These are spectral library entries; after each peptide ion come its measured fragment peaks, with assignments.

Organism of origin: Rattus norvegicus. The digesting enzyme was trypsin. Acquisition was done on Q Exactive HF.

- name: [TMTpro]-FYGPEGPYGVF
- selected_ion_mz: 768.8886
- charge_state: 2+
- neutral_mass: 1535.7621
m/z 120.081 intensiteit 6 [F immonium]
m/z 136.076 intensiteit 5 [Y immonium]
m/z 155.081 intensiteit 8 [internal GP]
m/z 157.097 intensiteit 3 [internal GV]
m/z 166.086 intensiteit 7 [y1]
m/z 199.108 intensiteit 1 [internal PE-CO]
m/z 227.102 intensiteit 5 [internal PE]
m/z 230.170 intensiteit 1
m/z 233.128 intensiteit 24 [internal PY-CO]
m/z 261.123 intensiteit 5 [internal PY]
m/z 265.154 intensiteit 2 [y2]
m/z 266.113 intensiteit 3 [internal GPE-H2O]
m/z 284.124 intensiteit 8 [internal GPE]
m/z 290.150 intensiteit 7
m/z 300.134 intensiteit 2
m/z 305.214 intensiteit 3 [tag ion]
m/z 318.145 intensiteit 14 [internal YGP]
m/z 323.135 intensiteit 1
m/z 341.145 intensiteit 2 [internal GPEG]
m/z 347.171 intensiteit 2
m/z 375.166 intensiteit 4 [internal GPYG]
m/z 389.218 intensiteit 3
m/z 417.213 intensiteit 1 [internal PYGV]
m/z 424.287 intensiteit 5 [a1]
m/z 435.737 intensiteit 1
m/z 440.729 intensiteit 1
m/z 446.239 intensiteit 4
m/z 451.320 intensiteit 1
m/z 452.282 intensiteit 22 [b1]
m/z 474.234 intensiteit 1
m/z 498.235 intensiteit 1
m/z 516.245 intensiteit 2
m/z 573.266 intensiteit 1
m/z 582.291 intensiteit 1 [y5]
m/z 587.351 intensiteit 3 [a2]
m/z 601.261 intensiteit 2 [internal PEGPYG]
m/z 615.346 intensiteit 24 [b2]
m/z 671.365 intensiteit 2
m/z 672.367 intensiteit 62 [b3]
m/z 870.467 intensiteit 9 [a5]
m/z 898.462 intensiteit 52 [b5]
m/z 909.477 intensiteit 4
m/z 927.489 intensiteit 4 [a6]
m/z 937.473 intensiteit 16 [b6-H2O]
m/z 954.482 intensiteit 2
m/z 955.483 intensiteit 100 [b6]
m/z 1034.526 intensiteit 2 [b7-H2O]
m/z 1052.535 intensiteit 3 [b7]
m/z 1169.595 intensiteit 2
m/z 1187.604 intensiteit 5 [a8]
m/z 1197.589 intensiteit 2 [b8-H2O]
m/z 1215.600 intensiteit 5 [b8]
m/z 1272.622 intensiteit 8 [b9]
m/z 1536.826 intensiteit 2
Reliability: 0.99

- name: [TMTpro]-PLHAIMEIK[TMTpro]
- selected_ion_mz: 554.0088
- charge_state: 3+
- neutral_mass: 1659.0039
m/z 110.071 intensiteit 100 [H immonium]
m/z 120.081 intensiteit 14
m/z 136.076 intensiteit 13
m/z 169.133 intensiteit 4
m/z 171.113 intensiteit 6
m/z 175.119 intensiteit 5
m/z 181.097 intensiteit 4
m/z 201.123 intensiteit 4
m/z 230.170 intensiteit 9
m/z 233.180 intensiteit 7
m/z 305.215 intensiteit 23 [tag ion]
m/z 322.241 intensiteit 7
m/z 323.225 intensiteit 11
m/z 326.207 intensiteit 4
m/z 348.218 intensiteit 6
m/z 348.257 intensiteit 14
m/z 388.288 intensiteit 12
m/z 418.298 intensiteit 10
m/z 427.219 intensiteit 4
m/z 436.255 intensiteit 7
m/z 440.283 intensiteit 7
m/z 449.268 intensiteit 7
m/z 451.320 intensiteit 54 [y1]
m/z 461.304 intensiteit 8
m/z 468.277 intensiteit 7
m/z 487.356 intensiteit 11 [a2]
m/z 508.342 intensiteit 15
m/z 515.351 intensiteit 78 [b2]
m/z 518.326 intensiteit 4
m/z 522.357 intensiteit 11
m/z 535.324 intensiteit 10
m/z 538.353 intensiteit 6
m/z 564.404 intensiteit 19 [y2]
m/z 579.379 intensiteit 9
m/z 599.319 intensiteit 12
m/z 603.344 intensiteit 17
m/z 624.415 intensiteit 15 [a3]
m/z 631.410 intensiteit 6
m/z 635.441 intensiteit 7
m/z 652.410 intensiteit 91 [b3]
m/z 659.405 intensiteit 22
m/z 670.354 intensiteit 9
m/z 675.440 intensiteit 4 [y3-H2O]
m/z 693.447 intensiteit 18 [y3]
m/z 716.430 intensiteit 15
m/z 723.447 intensiteit 62 [b4]
m/z 758.473 intensiteit 5
m/z 759.476 intensiteit 8
m/z 768.434 intensiteit 4
m/z 784.399 intensiteit 7
m/z 808.536 intensiteit 7 [a5]
m/z 817.438 intensiteit 8
m/z 824.487 intensiteit 25 [y4]
m/z 836.531 intensiteit 13 [b5]
m/z 899.535 intensiteit 5
m/z 912.456 intensiteit 8
m/z 937.571 intensiteit 9 [y5]
m/z 947.551 intensiteit 4
m/z 993.488 intensiteit 4
m/z 1008.609 intensiteit 4 [y6]
m/z 1096.615 intensiteit 4 [b7]
m/z 1147.606 intensiteit 8
m/z 1249.782 intensiteit 7
m/z 1361.701 intensiteit 4
Reliability: 0.99

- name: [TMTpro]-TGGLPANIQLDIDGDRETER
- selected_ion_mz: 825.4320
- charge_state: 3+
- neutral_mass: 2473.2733
m/z 175.119 intensiteit 10 [y1]
m/z 199.107 intensiteit 3
m/z 227.102 intensiteit 8
m/z 230.170 intensiteit 4
m/z 233.180 intensiteit 3
m/z 283.140 intensiteit 5 [internal PAN]
m/z 305.214 intensiteit 3 [tag ion]
m/z 323.225 intensiteit 3
m/z 340.187 intensiteit 4
m/z 405.209 intensiteit 3 [y3]
m/z 406.262 intensiteit 2 [b1]
m/z 451.320 intensiteit 7
m/z 520.305 intensiteit 4 [b3]
m/z 534.252 intensiteit 3 [y4]
m/z 538.352 intensiteit 12
m/z 605.394 intensiteit 4 [a4]
m/z 633.389 intensiteit 20 [b4]
m/z 647.442 intensiteit 3
m/z 653.379 intensiteit 10
m/z 678.398 intensiteit 3
m/z 690.353 intensiteit 15 [y5]
m/z 730.441 intensiteit 2 [b5]
m/z 752.393 intensiteit 2
m/z 766.463 intensiteit 10
m/z 801.479 intensiteit 5 [b6]
m/z 844.390 intensiteit 2 [y7-H2O]
m/z 845.375 intensiteit 5 [y7-NH3]
m/z 862.401 intensiteit 31 [y7]
m/z 895.506 intensiteit 5
m/z 915.521 intensiteit 8 [b7]
m/z 960.402 intensiteit 3 [y8-NH3]
m/z 992.558 intensiteit 36
m/z 1001.570 intensiteit 4
m/z 1028.606 intensiteit 3 [b8]
m/z 1029.561 intensiteit 12
m/z 1072.490 intensiteit 5
m/z 1090.512 intensiteit 17 [y9]
m/z 1105.642 intensiteit 3
m/z 1136.570 intensiteit 3
m/z 1188.511 intensiteit 4 [y10-NH3]
m/z 1208.611 intensiteit 3
m/z 1227.662 intensiteit 9
m/z 1255.660 intensiteit 42
m/z 1301.597 intensiteit 3 [y11-NH3]
m/z 1321.696 intensiteit 4
m/z 1340.750 intensiteit 12
m/z 1368.745 intensiteit 42
m/z 1453.838 intensiteit 14
m/z 1481.829 intensiteit 31
m/z 1707.923 intensiteit 4
m/z 1824.875 intensiteit 3 [y16-NH3]
m/z 1841.897 intensiteit 10 [y16]
m/z 1937.039 intensiteit 2
m/z 2069.028 intensiteit 6 [y19]
m/z 2255.120 intensiteit 3
m/z 2281.111 intensiteit 2
m/z 2296.112 intensiteit 11
m/z 2300.136 intensiteit 12
m/z 2314.130 intensiteit 38
m/z 2317.144 intensiteit 43
m/z 2344.140 intensiteit 4
m/z 2430.255 intensiteit 3
m/z 2456.251 intensiteit 6
m/z 2474.273 intensiteit 100 [precursor]
Reliability: 0.99